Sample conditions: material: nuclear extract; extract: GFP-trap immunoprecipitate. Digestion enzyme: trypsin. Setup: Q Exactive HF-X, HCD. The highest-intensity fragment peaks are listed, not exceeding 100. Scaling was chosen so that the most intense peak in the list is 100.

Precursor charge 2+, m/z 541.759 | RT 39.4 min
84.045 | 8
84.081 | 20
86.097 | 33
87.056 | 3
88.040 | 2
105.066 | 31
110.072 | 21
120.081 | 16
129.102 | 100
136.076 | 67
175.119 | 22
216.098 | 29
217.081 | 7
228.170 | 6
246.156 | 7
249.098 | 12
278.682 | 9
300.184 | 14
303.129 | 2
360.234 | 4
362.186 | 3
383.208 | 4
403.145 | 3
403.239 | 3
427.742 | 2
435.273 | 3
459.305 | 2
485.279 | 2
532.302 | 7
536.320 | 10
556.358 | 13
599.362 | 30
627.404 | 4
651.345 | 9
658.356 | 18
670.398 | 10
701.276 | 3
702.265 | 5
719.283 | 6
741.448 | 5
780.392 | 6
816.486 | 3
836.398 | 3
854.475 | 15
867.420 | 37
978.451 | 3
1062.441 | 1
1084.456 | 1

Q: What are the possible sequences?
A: SQSEDTFLR
Confidence in the match: 0.99
Other possibilities: none

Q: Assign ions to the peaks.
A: 175.119 -> y1, 435.273 -> y3, 536.320 -> y4, 651.345 -> y5, 780.392 -> y6, 867.420 -> y7, 216.098 -> b2, 303.129 -> b3, 978.451 -> y8-17, 84.045 -> imm(E-18), 86.097 -> imm(L/I), 88.040 -> imm(D), 120.081 -> imm(F)

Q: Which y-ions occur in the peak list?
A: y1, y3, y4, y5, y6 and y7.